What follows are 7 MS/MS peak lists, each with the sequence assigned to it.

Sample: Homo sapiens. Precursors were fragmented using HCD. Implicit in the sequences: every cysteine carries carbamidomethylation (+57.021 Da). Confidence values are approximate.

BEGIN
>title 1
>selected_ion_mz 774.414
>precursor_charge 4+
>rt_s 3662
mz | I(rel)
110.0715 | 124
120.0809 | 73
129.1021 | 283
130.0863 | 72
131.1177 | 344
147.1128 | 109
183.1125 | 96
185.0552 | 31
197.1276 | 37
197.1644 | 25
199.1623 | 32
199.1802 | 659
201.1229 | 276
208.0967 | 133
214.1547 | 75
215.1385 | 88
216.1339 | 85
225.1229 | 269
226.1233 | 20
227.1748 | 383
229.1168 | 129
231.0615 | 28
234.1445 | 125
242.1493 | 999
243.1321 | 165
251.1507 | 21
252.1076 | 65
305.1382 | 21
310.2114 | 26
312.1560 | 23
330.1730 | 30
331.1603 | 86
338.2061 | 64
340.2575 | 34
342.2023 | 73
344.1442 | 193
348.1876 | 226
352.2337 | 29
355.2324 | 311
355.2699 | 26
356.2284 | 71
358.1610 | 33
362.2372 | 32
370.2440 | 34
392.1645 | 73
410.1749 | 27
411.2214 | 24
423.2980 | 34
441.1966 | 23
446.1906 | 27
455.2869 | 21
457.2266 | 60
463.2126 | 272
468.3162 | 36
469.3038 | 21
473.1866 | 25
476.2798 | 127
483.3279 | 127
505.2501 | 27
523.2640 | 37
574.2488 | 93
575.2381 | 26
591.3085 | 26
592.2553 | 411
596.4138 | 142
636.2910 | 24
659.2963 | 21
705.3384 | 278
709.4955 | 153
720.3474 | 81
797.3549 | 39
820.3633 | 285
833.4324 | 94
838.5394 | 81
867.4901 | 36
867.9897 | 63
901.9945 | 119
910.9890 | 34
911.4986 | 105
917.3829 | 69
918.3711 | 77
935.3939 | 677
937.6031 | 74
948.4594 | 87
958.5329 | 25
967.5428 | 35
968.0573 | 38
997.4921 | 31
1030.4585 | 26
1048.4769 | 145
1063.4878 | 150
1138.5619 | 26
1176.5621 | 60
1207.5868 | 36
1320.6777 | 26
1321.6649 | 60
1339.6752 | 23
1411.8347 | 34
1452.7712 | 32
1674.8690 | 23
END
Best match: KLQIIIEVTEMLHNASLLIDDIEDNSK
Reliability: confident
Intensity explained: 49% | Precursor neutral mass: 3093.627 Da
Fragment matches: {"110.07": "imm(H)", "129.10": "y1-H2O", "130.09": "y1-NH3", "147.11": "y1", "216.13": "y2-H2O", "234.14": "y2", "330.17": "y3-H2O", "331.16": "y3-NH3", "340.26": "III internal", "342.20": "IEV internal", "344.14": "IDD internal", "348.19": "y3", "352.23": "b3-H2O", "355.23": "LQI internal", "358.16": "DIE internal", "370.24": "b3", "410.17": "HNAS internal", "446.19": "y4-NH3", "455.29": "IIEV internal", "457.23": "LIDD internal", "463.21": "y4", "468.32": "LQII internal", "469.30": "b8++", "473.19": "DDIE internal", "483.33": "b4", "574.25": "y5-H2O", "575.24": "y5-NH3", "592.26": "y5", "596.41": "b5", "705.34": "y6", "709.50": "b6", "820.36": "y7", "838.54": "b7", "867.49": "b15++", "867.99": "b15++ M+1", "901.99": "b16-H2O++", "910.99": "b16++", "917.38": "y8-H2O", "918.37": "y8-NH3", "935.39": "y8", "937.60": "b8", "958.53": "b17-H2O++", "967.54": "b17++", "1030.46": "y9-H2O", "1048.48": "y9", "1411.83": "b12"}

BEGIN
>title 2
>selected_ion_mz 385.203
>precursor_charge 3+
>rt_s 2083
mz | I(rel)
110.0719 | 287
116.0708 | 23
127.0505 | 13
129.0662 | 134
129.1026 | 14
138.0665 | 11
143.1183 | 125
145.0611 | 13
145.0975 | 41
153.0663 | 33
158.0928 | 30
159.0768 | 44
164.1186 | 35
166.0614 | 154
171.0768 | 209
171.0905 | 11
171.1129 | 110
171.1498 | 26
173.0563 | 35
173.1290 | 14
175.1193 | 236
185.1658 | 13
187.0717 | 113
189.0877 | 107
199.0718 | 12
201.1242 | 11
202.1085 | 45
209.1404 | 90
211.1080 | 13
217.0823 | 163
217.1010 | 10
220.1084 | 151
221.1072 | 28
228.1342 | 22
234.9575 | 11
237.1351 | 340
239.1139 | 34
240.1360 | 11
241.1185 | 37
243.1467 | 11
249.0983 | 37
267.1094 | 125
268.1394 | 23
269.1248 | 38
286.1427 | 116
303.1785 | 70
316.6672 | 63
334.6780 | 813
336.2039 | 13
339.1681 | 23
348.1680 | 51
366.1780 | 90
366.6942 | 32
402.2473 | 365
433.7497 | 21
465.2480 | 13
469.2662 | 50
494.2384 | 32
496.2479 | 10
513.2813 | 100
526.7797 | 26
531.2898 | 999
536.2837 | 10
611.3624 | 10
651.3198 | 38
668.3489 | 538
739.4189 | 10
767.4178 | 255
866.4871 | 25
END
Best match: TDAVVHEVQR
Reliability: confident
Intensity explained: 81% | Precursor neutral mass: 1152.587 Da
Fragment matches: {"110.07": "imm(H)", "143.12": "AV-CO internal", "158.09": "y1-NH3", "159.08": "DA-CO internal", "171.11": "AV internal", "175.12": "y1", "187.07": "DA internal", "189.09": "a2", "199.07": "b2-H2O", "209.14": "VH-CO internal", "217.08": "b2", "228.13": "VQ internal", "237.14": "VH internal", "239.11": "HE-CO internal", "249.10": "HE-H2O internal", "267.11": "HE internal", "286.14": "DAV internal", "303.18": "y2", "334.68": "y5++", "336.20": "VVH internal", "348.17": "VHE-H2O internal", "366.18": "VHE internal", "402.25": "y3", "433.75": "y7++", "465.25": "VVHE internal", "469.27": "y8++", "494.24": "HEVQ internal", "513.28": "y4-H2O", "526.78": "y9++", "531.29": "y4", "651.32": "y5-NH3", "668.35": "y5", "767.42": "y6", "866.49": "y7"}

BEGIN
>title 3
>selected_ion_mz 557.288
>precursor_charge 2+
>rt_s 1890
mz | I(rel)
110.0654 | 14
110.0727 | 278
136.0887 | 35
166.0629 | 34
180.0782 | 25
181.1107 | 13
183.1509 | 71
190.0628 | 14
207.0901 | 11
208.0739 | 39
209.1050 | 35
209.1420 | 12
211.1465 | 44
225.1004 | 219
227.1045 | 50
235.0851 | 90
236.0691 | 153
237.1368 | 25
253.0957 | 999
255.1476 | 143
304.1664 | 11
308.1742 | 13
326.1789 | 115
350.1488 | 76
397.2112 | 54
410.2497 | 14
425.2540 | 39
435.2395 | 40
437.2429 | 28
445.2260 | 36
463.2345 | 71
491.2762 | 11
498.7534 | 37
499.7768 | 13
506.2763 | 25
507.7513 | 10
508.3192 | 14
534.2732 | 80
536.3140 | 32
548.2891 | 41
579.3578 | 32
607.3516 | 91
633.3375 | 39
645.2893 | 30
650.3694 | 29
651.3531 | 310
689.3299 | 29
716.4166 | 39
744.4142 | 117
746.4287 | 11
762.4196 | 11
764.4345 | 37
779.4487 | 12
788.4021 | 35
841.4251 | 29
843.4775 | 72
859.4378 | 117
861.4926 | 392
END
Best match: DHPLPEVAHV
Reliability: probable
Intensity explained: 82% | Precursor neutral mass: 1112.561 Da
Fragment matches: {"110.07": "imm(H)", "181.11": "AH-CO internal", "183.15": "PL-CO internal", "209.11": "AH internal", "211.15": "PL internal", "225.10": "a2", "227.10": "PE internal", "235.09": "b2-H2O", "237.14": "y2-H2O", "253.10": "b2", "255.15": "y2", "308.17": "y3-H2O", "350.15": "b3", "397.21": "PEVA internal", "425.25": "y4", "435.24": "a4", "437.24": "PLPE internal", "445.23": "b4-H2O", "463.23": "b4", "498.75": "b9++", "499.78": "y9++", "534.27": "PEVAH internal", "536.31": "PLPEV internal", "548.29": "prec-H2O++", "607.35": "PLPEVA internal", "633.34": "y6-H2O", "651.35": "y6", "689.33": "b6", "746.43": "y7-H2O", "764.43": "y7", "788.40": "b7", "841.43": "b8-H2O", "843.48": "y8-H2O", "859.44": "b8", "861.49": "y8"}

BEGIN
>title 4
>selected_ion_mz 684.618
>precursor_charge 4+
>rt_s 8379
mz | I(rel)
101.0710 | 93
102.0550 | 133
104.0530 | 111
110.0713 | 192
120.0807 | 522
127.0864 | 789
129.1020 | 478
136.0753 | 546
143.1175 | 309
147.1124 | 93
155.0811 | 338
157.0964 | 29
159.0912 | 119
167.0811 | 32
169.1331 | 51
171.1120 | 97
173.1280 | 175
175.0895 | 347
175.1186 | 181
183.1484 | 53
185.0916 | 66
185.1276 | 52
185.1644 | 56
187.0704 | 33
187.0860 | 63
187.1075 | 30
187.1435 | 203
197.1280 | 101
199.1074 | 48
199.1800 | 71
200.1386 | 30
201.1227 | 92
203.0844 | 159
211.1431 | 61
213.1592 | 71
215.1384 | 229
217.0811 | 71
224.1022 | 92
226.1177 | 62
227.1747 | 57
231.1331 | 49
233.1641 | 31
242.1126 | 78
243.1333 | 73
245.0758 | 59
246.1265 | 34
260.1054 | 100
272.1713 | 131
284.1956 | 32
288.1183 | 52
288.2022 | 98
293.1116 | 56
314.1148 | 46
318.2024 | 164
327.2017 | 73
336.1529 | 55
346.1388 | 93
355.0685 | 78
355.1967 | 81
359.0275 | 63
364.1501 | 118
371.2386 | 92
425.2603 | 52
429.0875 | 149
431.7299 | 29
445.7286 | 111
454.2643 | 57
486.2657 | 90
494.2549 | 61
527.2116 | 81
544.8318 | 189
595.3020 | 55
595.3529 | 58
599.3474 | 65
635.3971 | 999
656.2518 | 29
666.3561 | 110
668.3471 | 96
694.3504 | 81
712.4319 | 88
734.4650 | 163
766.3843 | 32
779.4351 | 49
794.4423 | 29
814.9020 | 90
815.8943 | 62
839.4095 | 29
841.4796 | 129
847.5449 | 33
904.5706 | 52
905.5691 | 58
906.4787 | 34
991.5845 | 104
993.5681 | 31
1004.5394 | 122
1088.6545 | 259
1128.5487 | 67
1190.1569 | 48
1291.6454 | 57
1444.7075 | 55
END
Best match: AMGPPPTPHFNVLADTPSGLVPLHLR via the M+1 peak
Reliability: probable
Intensity explained: 36% | Precursor neutral mass: 2734.443 Da (M+1 peak)
Fragment matches: {"104.05": "imm(M)", "110.07": "imm(H)", "120.08": "imm(F)", "175.09": "a2", "175.12": "y1", "203.08": "b2", "224.10": "PSG-H2O internal", "242.11": "PSG internal", "260.11": "b3", "284.20": "VLA internal", "288.12": "ADT internal", "288.20": "y2", "318.20": "y5++", "327.20": "NVL internal", "355.20": "PSGL internal", "425.26": "y3", "454.26": "PSGLV internal", "544.83": "y10++", "595.35": "y11++", "635.40": "y5", "734.47": "y6", "814.90": "b16-H2O++", "847.54": "y7", "904.57": "y8", "905.57": "y8 M+1", "1088.65": "y10"}

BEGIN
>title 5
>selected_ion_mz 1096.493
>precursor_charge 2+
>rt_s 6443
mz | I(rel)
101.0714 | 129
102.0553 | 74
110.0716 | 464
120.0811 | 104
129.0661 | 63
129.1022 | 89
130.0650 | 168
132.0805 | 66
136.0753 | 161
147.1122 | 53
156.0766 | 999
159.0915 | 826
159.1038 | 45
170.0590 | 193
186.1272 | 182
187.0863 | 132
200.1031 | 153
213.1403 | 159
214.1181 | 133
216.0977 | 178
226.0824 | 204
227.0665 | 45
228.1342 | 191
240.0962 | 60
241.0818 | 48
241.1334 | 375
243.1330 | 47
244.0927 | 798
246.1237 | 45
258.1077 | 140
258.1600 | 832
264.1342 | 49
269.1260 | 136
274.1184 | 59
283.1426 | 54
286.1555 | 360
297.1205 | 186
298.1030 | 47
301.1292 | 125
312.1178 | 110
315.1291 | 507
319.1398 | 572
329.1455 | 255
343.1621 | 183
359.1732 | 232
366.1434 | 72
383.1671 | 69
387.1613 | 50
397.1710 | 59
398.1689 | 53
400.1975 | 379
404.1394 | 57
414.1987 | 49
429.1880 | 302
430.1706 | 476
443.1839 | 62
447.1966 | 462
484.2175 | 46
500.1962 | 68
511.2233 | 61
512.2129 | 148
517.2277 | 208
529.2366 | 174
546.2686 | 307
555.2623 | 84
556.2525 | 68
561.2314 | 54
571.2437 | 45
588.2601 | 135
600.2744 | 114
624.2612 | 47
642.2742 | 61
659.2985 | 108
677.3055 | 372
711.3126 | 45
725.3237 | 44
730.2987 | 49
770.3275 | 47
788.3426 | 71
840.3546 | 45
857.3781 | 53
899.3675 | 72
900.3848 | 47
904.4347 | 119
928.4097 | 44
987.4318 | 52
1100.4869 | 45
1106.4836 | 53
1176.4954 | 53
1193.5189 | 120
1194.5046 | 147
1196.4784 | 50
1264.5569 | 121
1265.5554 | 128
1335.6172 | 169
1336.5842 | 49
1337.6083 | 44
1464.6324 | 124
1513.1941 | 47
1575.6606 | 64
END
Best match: WVNEAQEAASSDNIMVQYH
Reliability: confident
Intensity explained: 76% | Precursor neutral mass: 2190.971 Da
Fragment matches: {"101.07": "imm(Q)", "102.06": "imm(E)", "110.07": "imm(H)", "136.08": "imm(Y)", "156.08": "y1", "159.09": "imm(W)", "200.10": "AQ internal", "214.12": "VN internal", "216.10": "NE-CO internal", "226.08": "NE-H2O internal", "228.13": "NI internal", "240.10": "QE-H2O internal", "244.09": "NE internal", "258.11": "QE internal", "258.16": "a2", "286.16": "b2", "297.12": "NEA-H2O internal", "301.13": "y2-H2O", "315.13": "NEA internal", "319.14": "y2", "329.15": "EAQ internal", "343.16": "VNE internal", "359.17": "NIM internal", "383.17": "b3-NH3", "400.20": "b3", "404.14": "SSDN internal", "414.20": "VNEA internal", "429.19": "y3-H2O", "430.17": "y3-NH3", "443.18": "NEAQ internal", "447.20": "y3", "511.22": "b4-H2O", "512.21": "b4-NH3", "529.24": "b4", "546.27": "y4", "588.26": "y10-H2O++", "600.27": "b5", "624.26": "y11-NH3++", "659.30": "y12-H2O++", "677.31": "y5", "711.31": "b6-NH3", "788.34": "y14-NH3++", "840.35": "b7-NH3", "857.38": "b7", "904.43": "y7", "928.41": "b8", "1106.48": "y9", "1176.50": "y10-NH3", "1193.52": "y10", "1264.56": "y11", "1265.56": "y11 M+1", "1335.62": "y12", "1464.63": "y13", "1575.66": "y14-NH3"}

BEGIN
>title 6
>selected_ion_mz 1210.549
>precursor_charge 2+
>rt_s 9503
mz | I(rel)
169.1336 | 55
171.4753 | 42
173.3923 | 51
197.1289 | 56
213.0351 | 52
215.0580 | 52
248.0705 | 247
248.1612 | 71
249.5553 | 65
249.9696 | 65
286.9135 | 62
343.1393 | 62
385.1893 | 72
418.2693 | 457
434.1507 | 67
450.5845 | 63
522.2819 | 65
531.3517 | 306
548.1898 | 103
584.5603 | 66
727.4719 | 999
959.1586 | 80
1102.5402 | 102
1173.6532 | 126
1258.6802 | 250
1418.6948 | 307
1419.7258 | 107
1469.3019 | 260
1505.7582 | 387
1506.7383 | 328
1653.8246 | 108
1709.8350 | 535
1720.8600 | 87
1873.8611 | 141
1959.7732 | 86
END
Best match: SCWNYGFSCSSDELPVLGLTK
Reliability: confident
Intensity explained: 59% | Precursor neutral mass: 2419.083 Da
Fragment matches: {"169.13": "PV-CO internal", "197.13": "PV internal", "248.07": "b2", "248.16": "y2", "418.27": "y4", "434.15": "b3", "531.35": "y5", "548.19": "b4", "727.47": "y7", "1258.68": "y12", "1505.76": "y14", "1709.84": "y16"}

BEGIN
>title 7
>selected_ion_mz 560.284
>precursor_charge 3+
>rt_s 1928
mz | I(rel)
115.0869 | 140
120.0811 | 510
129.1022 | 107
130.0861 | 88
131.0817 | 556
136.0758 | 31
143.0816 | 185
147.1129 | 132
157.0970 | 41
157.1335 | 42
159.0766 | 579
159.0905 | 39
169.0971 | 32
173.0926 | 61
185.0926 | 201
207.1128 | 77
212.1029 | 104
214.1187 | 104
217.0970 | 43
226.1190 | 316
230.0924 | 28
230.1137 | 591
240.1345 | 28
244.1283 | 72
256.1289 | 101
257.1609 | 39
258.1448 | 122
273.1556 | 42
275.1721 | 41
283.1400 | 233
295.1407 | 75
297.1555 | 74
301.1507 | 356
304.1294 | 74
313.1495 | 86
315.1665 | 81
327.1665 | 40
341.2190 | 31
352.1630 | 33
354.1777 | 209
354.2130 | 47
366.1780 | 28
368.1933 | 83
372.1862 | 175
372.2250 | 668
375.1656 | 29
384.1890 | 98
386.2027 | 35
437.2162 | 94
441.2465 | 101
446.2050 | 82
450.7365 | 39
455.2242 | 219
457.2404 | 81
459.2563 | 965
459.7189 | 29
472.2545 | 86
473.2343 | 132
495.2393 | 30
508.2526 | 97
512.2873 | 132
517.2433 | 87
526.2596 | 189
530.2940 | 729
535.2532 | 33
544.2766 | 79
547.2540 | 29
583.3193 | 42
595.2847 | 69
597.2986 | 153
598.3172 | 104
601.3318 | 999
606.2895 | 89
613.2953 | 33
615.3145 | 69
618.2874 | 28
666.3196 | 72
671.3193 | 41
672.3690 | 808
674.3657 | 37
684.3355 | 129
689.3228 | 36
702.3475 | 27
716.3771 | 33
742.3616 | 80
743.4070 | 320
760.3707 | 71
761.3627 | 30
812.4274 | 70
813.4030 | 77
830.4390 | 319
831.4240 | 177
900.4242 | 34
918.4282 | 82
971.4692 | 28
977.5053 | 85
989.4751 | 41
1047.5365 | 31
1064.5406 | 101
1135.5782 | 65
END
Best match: SAAAATAASFSAAAASPQK
Reliability: confident
Intensity explained: 83% | Precursor neutral mass: 1677.830 Da
Fragment matches: {"115.09": "AA-CO internal", "120.08": "imm(F)", "129.10": "y1-H2O", "130.09": "y1-NH3", "131.08": "a2", "143.08": "AA internal", "147.11": "y1", "157.10": "SP-CO internal", "159.08": "b2", "173.09": "AT internal", "185.09": "SP internal", "212.10": "b3-H2O", "214.12": "AAA internal", "226.12": "PQ internal", "230.11": "b3", "244.13": "AAT internal", "256.13": "ASP internal", "257.16": "y2-H2O", "258.14": "y2-NH3", "273.16": "a4", "275.17": "y2", "283.14": "b4-H2O", "295.14": "SPQ-H2O internal", "301.15": "b4", "313.15": "SPQ internal", "315.17": "AAAT internal", "327.17": "AASP internal", "354.18": "b5-H2O", "354.21": "y3-H2O", "372.19": "b5", "372.23": "y3", "384.19": "ASPQ internal", "441.25": "y4-H2O", "455.22": "b6-H2O", "459.26": "y4", "473.23": "b6", "512.29": "y5-H2O", "526.26": "b7-H2O", "530.29": "y5", "544.28": "b7", "583.32": "y6-H2O", "597.30": "b8-H2O", "601.33": "y6", "615.31": "b8", "672.37": "y7", "684.34": "b9-H2O", "702.35": "b9", "743.41": "y8", "812.43": "y9-H2O", "830.44": "y9", "918.43": "b11-H2O", "977.51": "y10", "989.48": "b12-H2O", "1064.54": "y11", "1135.58": "y12"}